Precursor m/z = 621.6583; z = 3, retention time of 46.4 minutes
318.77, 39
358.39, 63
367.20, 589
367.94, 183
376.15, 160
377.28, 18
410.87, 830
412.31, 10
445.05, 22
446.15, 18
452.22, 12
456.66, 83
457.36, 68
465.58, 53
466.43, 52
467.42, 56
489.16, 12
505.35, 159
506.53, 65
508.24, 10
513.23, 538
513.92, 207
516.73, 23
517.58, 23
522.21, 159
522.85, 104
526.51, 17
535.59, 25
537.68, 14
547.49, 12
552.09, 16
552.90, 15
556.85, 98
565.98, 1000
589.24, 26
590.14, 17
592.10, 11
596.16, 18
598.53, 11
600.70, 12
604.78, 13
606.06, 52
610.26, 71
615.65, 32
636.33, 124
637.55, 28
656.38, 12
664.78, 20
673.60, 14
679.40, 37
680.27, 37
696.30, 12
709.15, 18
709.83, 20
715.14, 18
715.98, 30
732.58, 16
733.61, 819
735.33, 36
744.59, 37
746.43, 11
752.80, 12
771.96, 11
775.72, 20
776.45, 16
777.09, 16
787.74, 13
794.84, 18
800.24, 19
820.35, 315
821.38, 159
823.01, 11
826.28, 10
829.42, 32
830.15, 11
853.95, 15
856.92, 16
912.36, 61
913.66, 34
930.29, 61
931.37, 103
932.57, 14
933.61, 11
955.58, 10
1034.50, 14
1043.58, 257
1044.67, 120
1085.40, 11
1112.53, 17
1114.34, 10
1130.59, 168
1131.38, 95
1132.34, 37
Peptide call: (tmt)-SAYDYTISPMEK(tmt)
Posterior probability: 99%
Mods: a TMT 6/10/11-plex tag on the N-terminus and a TMT 6/10/11-plex tag on K12
Mass error: -0.4 ppm
Bonds covered: 7 of 11
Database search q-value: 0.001
Protein match: Deoxyuridine 5'-triphosphate nucleotidohydrolase (Dut, Q9CQ43)
Species: Mus musculus
Precursor neutral mass: 1861.953 Da
Termini: one end was not made by the enzyme
Order not shown by the fragments: S1-Y5
Peak labels:
376.15,y1
505.35,y2
636.33,y3
318.77,y3²⁺
733.61,y4
367.20,y4²⁺
820.35,y5
410.87,y5²⁺
467.42,y6²⁺
829.42,b5
930.29,b6
1043.58,b7
522.21,b7²⁺
1130.59,b8
565.98,b8²⁺
744.59,b11²⁺
456.66,b6-H2O²⁺
513.23,b7-H2O²⁺
556.85,b8-H2O²⁺
735.33,b11-H2O²⁺
377.28,y1 M+1
506.53,y2 M+1
821.38,y5 M+1
1044.67,b7 M+1

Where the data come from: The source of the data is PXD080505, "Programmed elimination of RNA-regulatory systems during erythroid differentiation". The study covers Homo sapiens and Mus musculus. Sample details: material: sorted blood reticulocytes; method: TMT multiplexed, SPS-MS3 with FAIMS; fraction: BPRP fraction 05. Protease for the digest: trypsin. The spectra were recorded with CID fragmentation. Fragment masses are of low resolution, good to about 0.5 m/z.